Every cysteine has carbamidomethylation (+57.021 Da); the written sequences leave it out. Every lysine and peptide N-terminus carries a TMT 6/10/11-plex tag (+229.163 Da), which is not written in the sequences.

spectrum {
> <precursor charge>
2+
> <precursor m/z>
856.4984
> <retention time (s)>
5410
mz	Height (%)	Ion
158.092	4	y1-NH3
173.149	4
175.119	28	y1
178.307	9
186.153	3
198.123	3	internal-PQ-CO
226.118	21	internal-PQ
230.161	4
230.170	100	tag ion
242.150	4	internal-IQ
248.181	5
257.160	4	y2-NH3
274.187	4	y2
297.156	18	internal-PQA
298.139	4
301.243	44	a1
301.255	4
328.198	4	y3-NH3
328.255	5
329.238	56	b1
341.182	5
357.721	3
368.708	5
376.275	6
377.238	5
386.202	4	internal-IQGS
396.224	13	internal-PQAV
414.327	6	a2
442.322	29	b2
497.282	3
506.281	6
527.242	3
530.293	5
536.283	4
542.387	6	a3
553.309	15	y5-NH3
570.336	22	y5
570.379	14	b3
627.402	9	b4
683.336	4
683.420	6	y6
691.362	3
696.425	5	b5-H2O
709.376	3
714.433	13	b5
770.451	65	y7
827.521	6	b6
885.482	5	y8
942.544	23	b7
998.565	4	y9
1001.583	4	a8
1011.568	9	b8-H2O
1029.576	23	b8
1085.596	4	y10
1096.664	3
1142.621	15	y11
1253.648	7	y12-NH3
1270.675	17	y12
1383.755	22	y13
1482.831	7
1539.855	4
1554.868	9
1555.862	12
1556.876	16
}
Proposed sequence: VIQGSLDSLPQAVR
Confidence: 0.99
PTMs: only the fixed ones
Monoisotopic mass: 1710.9831 Da
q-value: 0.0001
Protein match: Phosphoenolpyruvate carboxykinase, cytosolic [GTP] (Pck1, Q9Z2V4)
Precursor neutral mass: 1710.982 Da

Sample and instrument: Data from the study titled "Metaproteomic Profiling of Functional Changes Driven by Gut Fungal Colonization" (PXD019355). Sample organism: Mus musculus. Jejunal tissue lysed by bead-beating, trypsin digested, TMT 6-plex labelled, C18 nanoLC 120 min gradient, Orbitrap Fusion Lumos with MS2 and MS3 (SPS) acquisition. The sample: material: jejunal tissue. Proteolysis was carried out with trypsin. Mass spectrometer Orbitrap Fusion Lumos, fragmentation HCD.